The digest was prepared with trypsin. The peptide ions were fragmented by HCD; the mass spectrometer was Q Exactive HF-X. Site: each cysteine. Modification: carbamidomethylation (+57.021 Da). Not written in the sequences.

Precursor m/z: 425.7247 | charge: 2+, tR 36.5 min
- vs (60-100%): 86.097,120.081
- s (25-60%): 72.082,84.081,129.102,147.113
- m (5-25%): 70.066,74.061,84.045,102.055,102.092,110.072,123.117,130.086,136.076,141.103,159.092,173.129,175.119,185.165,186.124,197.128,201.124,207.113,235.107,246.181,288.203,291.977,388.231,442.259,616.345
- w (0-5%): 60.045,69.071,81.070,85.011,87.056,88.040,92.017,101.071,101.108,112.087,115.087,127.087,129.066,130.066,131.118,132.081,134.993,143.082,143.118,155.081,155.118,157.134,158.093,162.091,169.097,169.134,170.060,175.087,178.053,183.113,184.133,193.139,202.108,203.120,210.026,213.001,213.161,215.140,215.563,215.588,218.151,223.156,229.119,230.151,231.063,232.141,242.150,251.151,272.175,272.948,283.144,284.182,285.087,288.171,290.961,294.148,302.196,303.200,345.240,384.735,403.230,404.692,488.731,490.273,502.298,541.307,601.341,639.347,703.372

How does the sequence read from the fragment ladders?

The neutral mass is 849.435 Da for the 2+ precursor at m/z 425.7247.

y series from the C-terminal end, starting value H2O + H+ (19.018):
y1 175.119: +156.101 = R
y2 288.203: +113.084 = L/I
y3 403.230: +115.027 = D
y4 502.298: +99.068 = V
y5 616.345: +114.047 = N
y6 703.372: +87.027 = S
The last y ion falls 147.07 short of MH+, which corresponds to F

It matches FSNVDIR, which is 849.434 Da by calculation. The mass differences alone cannot distinguish L from I.

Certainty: 0.99
Identified fragments: {"imm. S": 60.045, "imm. V": 72.082, "imm. L/I": 86.097, "imm. N": 87.056, "imm. D": 88.040, "imm. R-NH3": 112.087, "imm. F": 120.081, "y1-NH3": 158.093, "y1": 175.119, "a2": 207.113, "b2": 235.107, "y2": 288.203, "y3": 403.230, "y4": 502.298, "y5": 616.345, "y6": 703.372}